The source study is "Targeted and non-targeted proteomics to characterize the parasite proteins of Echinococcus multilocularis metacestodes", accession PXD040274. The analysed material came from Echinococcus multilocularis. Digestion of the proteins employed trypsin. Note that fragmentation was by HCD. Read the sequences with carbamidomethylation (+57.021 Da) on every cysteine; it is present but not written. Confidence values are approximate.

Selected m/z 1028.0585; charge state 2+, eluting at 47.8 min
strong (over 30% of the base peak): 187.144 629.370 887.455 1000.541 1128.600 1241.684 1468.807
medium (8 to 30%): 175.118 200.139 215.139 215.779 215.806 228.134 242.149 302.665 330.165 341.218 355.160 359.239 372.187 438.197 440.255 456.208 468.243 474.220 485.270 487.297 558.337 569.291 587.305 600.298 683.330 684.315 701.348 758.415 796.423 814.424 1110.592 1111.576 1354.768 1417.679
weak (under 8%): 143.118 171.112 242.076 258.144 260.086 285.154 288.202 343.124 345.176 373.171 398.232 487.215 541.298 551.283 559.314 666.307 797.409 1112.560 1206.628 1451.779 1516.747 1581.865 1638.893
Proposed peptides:
* TLDSGINIIQLEEAAGAAIR | 99%
Formula: C88H151N25O31
Calculated monoisotopic mass: 2054.1008 Da
Error: +0.8 ppm
Bonds covered: 16 of 19
Protein match: UTP--glucose-1-phosphate uridylyltransferase (EmuJ_000843500, A0A068Y7S5)
Protein positions: 357-376
Order not fixed by the main ion series: T1-L2, S4-G5, G16-A17
Peak assignments: y(12)+ = 1241.684, y(11)+ = 1128.600, y(10)+ = 1000.541, y(9)+ = 887.455, y(14)+ = 1468.807, a(2)+ = 187.144, y(7)+ = 629.370, y(8)+ = 758.415, y(1)+ = 175.118, y(11)-NH3+ = 1111.576, b(5)-H2O+ = 456.208, y(13)+ = 1354.768, b(2)+ = 215.139, y(5)+ = 487.297, b(8)+ = 814.424, b(5)+ = 474.220, y(6)+ = 558.337, y(11)-H2O+ = 1110.592, int. IN = 228.134, b(6)-H2O+ = 569.291, b(3)+ = 330.165, b(7)-NH3+ = 684.315, y(3)+ = 359.239, b(7)-H2O+ = 683.330, b(7)+ = 701.348, int. SGIN = 372.187, b(6)+ = 587.305, b(8)-H2O+ = 796.423, int. INI = 341.218, int. IN-CO = 200.139, int. IQ = 242.149, int. GIN = 285.154, int. LDSG = 373.171, y(2)+ = 288.202, b(8)-NH3+ = 797.409, int. SGI = 258.144, int. DSG-H2O = 242.076, int. DSG = 260.086, int. GI-CO = 143.118, int. GI = 171.112, y(14)-NH3+ = 1451.779